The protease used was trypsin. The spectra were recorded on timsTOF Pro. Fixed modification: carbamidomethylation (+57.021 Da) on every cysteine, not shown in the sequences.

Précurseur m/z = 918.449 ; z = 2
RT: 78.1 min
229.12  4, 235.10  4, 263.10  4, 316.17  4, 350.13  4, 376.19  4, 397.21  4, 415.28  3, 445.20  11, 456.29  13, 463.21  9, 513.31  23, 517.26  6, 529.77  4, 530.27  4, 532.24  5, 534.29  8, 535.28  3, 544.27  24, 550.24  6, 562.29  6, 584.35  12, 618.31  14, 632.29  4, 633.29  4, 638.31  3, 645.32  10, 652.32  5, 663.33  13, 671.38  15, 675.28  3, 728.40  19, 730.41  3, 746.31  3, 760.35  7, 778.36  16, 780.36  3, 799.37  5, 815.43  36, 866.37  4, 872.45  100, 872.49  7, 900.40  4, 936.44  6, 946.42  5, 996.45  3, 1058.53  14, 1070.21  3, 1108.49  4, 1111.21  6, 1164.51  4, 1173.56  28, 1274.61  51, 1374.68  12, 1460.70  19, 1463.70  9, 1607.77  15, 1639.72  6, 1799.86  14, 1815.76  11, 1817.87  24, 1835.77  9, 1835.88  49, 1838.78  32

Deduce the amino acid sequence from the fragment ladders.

From precursor m/z 918.449 and charge 2+, the neutral mass comes to 1834.883 Da.

The y ions, taken from the C-terminus, build up from water plus a proton (19.018):
y? 456.29: +437.27 = a gap, not read here
y? 513.31: +57.02 = G
y? 584.35: +71.04 = A
y? 671.38: +87.03 = S
y? 728.40: +57.02 = G
y? 815.43: +87.03 = S
y? 872.45: +57.02 = G
y? 1058.53: +186.08 = W
y? 1173.56: +115.03 = D
y? 1274.61: +101.05 = T
y? 1460.70: +186.09 = a gap that could be W, or S + V
y? 1607.77: +147.07 = F
Remainder from the last y ion to MH+: 228.12 = a gap that could be D + L/I, or E + V

b series, N-terminal residue first, counted from a proton (1.007):
b2 229.12: +228.11 = a gap that could be D + L/I, or E + V, or M + P
b3 376.19: +147.07 = F
b4 463.21: +87.02 = S
b5 562.29: +99.08 = V
b6 663.33: +101.04 = T
b7 778.36: +115.03 = D
b? 1108.49: +330.13 = a gap, not read here

Putting the steps together: <gap 228.11>FSVTDWGSGSAG<gap 437.27>. This is not a full sequence.

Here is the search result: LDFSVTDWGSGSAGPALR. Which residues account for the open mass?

- LD: calculated 228.111, observed 228.11
- PALR: calculated 437.275, observed 437.27
The peptide's calculated mass is 1834.885 Da.

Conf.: 99%
What each peak is:
- y(4), 456.29
- y(5), 513.31
- y(6), 584.35
- y(7), 671.38
- y(8), 728.40
- y(9), 815.43
- y(10), 872.45
- y(11), 1058.53
- y(11)++, 529.77
- y(12), 1173.56
- y(13), 1274.61
- y(15), 1460.70
- y(16), 1607.77
- b(2), 229.12
- b(3), 376.19
- b(4), 463.21
- b(5), 562.29
- b(6), 663.33
- b(7), 778.36
- b(10), 1108.49
- b(4)-H2O, 445.20
- b(5)-H2O, 544.27
- b(6)-H2O, 645.32
- b(7)-H2O, 760.35
- b(8)-H2O, 946.42
- a(5), 534.29
- precursor, 1835.88
- int(FS), 235.10
- int(DF), 263.10
- int(DFS), 350.13
- y(11)++ 13C, 530.27